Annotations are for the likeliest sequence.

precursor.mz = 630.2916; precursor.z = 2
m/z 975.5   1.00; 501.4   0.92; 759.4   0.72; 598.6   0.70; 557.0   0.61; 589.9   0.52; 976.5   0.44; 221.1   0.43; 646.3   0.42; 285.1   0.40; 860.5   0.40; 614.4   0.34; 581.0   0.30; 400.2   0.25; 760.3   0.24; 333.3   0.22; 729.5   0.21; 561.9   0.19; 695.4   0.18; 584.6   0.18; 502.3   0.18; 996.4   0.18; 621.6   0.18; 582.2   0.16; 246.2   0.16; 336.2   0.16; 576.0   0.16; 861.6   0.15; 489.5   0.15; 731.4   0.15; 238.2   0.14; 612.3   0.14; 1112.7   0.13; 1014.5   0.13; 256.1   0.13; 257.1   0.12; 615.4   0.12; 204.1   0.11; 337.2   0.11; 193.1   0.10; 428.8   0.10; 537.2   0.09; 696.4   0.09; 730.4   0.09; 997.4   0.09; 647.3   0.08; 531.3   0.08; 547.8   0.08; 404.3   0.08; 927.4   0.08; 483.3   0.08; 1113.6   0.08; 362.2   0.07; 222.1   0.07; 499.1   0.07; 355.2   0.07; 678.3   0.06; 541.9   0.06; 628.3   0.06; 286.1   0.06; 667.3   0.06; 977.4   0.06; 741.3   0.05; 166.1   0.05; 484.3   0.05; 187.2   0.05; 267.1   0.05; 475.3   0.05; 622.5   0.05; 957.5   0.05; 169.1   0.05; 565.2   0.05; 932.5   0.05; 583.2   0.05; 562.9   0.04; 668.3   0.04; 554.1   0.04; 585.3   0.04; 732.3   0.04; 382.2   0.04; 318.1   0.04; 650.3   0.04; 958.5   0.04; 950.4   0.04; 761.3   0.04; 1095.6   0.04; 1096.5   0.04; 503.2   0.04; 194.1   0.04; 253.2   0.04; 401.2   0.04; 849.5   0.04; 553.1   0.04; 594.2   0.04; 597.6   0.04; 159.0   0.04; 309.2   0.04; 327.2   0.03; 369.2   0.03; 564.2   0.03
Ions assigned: 246.2 y2 +VK, 333.3 y3 +S, 404.3 y4 +A, 501.4 y5 +P, 614.4 y6 +I, 729.5 y7 +D, 860.5 y8 +M, 975.5 y9 +D, 1112.7 y10 +H, 557.0 y10^2, 285.1 b2 +M[Oxidation]H, 400.2 b3 +D, 531.3 b4 +M, 646.3 b5 +D, 759.4 b6 +I, 428.8 b7^2 +P, 927.4 b8 +A, 1014.5 b9 +S, 483.3 y5-H2O, 957.5 y9-H2O, 267.1 b2-H2O, 382.2 b3-H2O, 628.3 b5-H2O, 741.3 b6-H2O, 996.4 b9-H2O, 731.4 a6, 621.6 parent-H2O^2, 401.2 b3 iso1, 502.3 y5 iso1, 615.4 y6 iso1, 647.3 b5 iso1, 730.4 y7 iso1, 760.3 b6 iso1, 861.6 y8 iso1, 976.5 y9 iso1, 997.4 b9-H2O iso1
Proposed sequence: M[Oxidation]HDMDIPASVK (0.99)
PTMs: oxidation on M1; Error: +0.0 ppm; Neutral mass: 1258.569 Da

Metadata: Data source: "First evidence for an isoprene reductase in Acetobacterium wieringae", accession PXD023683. Sample conditions: organism: enrichment culture (Acetobacterium wieringae and Comamonas sp.); material: cells; medium: H2/bicarbonate minimal medium; treatment: isoprene; time: 10 days. Protease: trypsin. Instrument = Orbitrap Fusion Lumos; fragmentation = HCD. Fragment tolerance: 0.5 m/z.